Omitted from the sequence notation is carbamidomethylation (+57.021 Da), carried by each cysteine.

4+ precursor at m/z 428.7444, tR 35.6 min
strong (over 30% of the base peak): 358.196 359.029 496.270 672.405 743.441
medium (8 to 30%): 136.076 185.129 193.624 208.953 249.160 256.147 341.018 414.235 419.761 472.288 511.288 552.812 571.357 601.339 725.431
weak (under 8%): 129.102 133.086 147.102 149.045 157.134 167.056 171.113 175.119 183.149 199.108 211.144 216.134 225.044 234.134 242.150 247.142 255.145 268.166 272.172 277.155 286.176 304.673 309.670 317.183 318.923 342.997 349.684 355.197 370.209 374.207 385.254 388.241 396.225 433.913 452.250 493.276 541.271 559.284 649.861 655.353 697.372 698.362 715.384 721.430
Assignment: SKTPPPLYLPTEGRR
Estimated confidence: very strong, 99%
Not ruled out: -
Calculated mass: 1710.9417 Da | Mass error: +4.0 ppm | From protein: Myocyte-specific enhancer factor 2B (MEF2B, Q02080) | Neutral mass: 1710.948 Da | Residues whose order the peaks leave open: S1-K2, Y8-L9, T11-E12, G13-R14
Peak assignments: 136.08 is immonium Y | 175.12 is y1 | 199.11 is b2-NH3 | 216.13 is b2 | 247.14 is b5-H2O^2+ | 256.15 is b5^2+ | 304.67 is b6^2+ | 309.67 is y5^2+ | 317.18 is b3 | 349.68 is y6-NH3^2+ | 358.20 is y6^2+ | 374.21 is internal-PLY | 388.24 is y3 | 396.23 is b4-H2O | 414.24 is b4 | 493.28 is b5-H2O | 496.27 is y8^2+ | 511.29 is b5 | 541.27 is internal-PTEGR | 552.81 is y9^2+ | 601.34 is y10^2+ | 649.86 is y11^2+ | 697.37 is y6-H2O | 698.36 is y6-NH3 | 715.38 is y6 | 721.43 is b7

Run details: Organism(s): Homo sapiens. Fragmentation was done with HCD.